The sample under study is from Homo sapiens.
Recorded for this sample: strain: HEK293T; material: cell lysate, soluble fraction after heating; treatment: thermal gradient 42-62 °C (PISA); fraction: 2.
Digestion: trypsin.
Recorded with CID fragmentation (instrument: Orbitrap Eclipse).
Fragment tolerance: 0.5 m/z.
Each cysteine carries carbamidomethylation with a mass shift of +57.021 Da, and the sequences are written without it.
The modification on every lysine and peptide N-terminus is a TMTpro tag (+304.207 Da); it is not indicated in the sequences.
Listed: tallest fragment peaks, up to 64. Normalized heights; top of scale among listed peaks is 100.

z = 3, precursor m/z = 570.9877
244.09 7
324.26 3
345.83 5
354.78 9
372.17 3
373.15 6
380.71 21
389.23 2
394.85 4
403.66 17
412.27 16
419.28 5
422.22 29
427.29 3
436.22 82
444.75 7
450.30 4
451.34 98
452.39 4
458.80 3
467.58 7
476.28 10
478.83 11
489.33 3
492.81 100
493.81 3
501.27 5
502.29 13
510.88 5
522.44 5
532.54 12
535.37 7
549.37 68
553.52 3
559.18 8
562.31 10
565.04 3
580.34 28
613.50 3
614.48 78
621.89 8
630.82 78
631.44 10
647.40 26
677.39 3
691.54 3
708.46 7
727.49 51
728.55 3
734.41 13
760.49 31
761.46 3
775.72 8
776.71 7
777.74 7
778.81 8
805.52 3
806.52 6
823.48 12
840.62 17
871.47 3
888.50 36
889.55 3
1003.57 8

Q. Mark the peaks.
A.
451.34  y1 +K
580.34  y2 +E
708.46  y3 +Q
354.78  y3²⁺
823.48  y4 +D
412.27  y4²⁺
476.28  y5²⁺ +Q
419.28  b1 +N
647.40  b3 +ID
760.49  b4 +L
380.71  b4²⁺
888.50  b5 +Q
444.75  b5²⁺
1003.57  b6 +D
502.29  b6²⁺
630.82  b8²⁺ +QE
562.31  y2-H2O
871.47  b5-NH3
621.89  b8-H2O²⁺
452.39  y1 iso1
761.46  b4 iso1
889.55  b5 iso1

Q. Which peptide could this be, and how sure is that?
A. NIDLQDQEK, probability 99%

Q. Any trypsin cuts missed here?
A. No, none.

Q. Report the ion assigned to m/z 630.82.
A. The ion at m/z 630.82 is b8²⁺, corresponding to the first 8 residues (NIDLQDQE), charge 2+.